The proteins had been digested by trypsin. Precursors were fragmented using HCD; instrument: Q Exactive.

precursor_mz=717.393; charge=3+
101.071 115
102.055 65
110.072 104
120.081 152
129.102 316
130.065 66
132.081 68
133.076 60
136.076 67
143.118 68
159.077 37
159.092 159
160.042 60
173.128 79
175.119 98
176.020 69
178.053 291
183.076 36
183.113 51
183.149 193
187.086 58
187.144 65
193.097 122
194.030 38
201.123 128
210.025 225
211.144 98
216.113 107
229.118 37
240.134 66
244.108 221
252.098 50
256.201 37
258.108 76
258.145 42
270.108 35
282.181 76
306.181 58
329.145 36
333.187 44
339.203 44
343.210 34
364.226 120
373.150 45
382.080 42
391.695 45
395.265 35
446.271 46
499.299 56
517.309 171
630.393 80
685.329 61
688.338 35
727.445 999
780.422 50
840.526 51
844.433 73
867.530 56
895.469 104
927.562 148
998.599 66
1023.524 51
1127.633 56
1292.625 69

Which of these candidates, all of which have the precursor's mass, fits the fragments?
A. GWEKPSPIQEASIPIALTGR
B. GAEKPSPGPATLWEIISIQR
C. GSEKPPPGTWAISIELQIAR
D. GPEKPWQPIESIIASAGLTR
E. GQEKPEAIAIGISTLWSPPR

A.

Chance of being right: 0.99
Fragment matches:
| m/z | ion |
|---|---|
| 101.071 | imm Q |
| 102.055 | imm E |
| 159.077 | int(AS) |
| 159.092 | imm W |
| 173.128 | int(SI-CO) |
| 175.119 | y1 |
| 183.113 | int(SI-H2O) |
| 183.149 | int(PI-CO) |
| 201.123 | int(SI) |
| 211.144 | int(PI) |
| 216.113 | a2 |
| 240.134 | int(EK-H2O) |
| 244.108 | b2 |
| 258.108 | int(QE) |
| 258.145 | int(EK) |
| 282.181 | int(PIA) |
| 329.145 | int(QEA) |
| 333.187 | y3 |
| 339.203 | int(PIQ) |
| 364.226 | y7++ |
| 373.150 | b3 |
| 391.695 | b7++ |
| 395.265 | int(IPIA) |
| 446.271 | y4 |
| 499.299 | y5-H2O |
| 517.309 | y5 |
| 630.393 | y6 |
| 685.329 | b6 |
| 727.445 | y7 |
| 840.526 | y8 |
| 844.433 | b16-NH3++ |
| 895.469 | b8 |
| 927.562 | y9 |
| 998.599 | y10 |
| 1023.524 | b9 |
| 1127.633 | y11 |
| 1292.625 | b12-H2O |